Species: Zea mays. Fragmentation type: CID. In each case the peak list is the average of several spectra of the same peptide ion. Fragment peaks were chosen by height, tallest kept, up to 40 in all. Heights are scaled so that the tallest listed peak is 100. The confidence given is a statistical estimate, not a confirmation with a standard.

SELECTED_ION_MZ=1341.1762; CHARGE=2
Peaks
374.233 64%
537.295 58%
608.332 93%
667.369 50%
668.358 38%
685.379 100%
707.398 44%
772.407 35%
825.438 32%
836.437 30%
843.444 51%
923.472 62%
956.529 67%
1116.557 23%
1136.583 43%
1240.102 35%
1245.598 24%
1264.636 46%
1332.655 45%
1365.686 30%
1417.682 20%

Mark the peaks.
374.233 y4, 537.295 y5 +Y, 608.332 y6 +A, 707.398 y7 +V, 836.437 y8 +E, 923.472 y9 +S, 1136.583 y11 +NV, 1264.636 y13 +GA, 1365.686 y14 +T, 685.379 b7, 772.407 b8 +S, 843.444 b9 +A, 956.529 b10 +L, 1116.557 b11 +C(cam), 1245.598 b12 +E, 1417.682 b14 +AT, 667.369 b7-H2O, 668.358 b7-NH3, 825.438 b9-H2O, 1332.655 parent-NH3++

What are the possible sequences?
#1 ISSVNAISALC(cam)EATGANVSEVAYAVGK, 99%

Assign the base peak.
The signal at m/z 685.379 is annotated b7: the first 7 residues (ISSVNAI), charge 1+.

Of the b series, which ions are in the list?
b7, b8, b9, b10, b11, b12 and b14.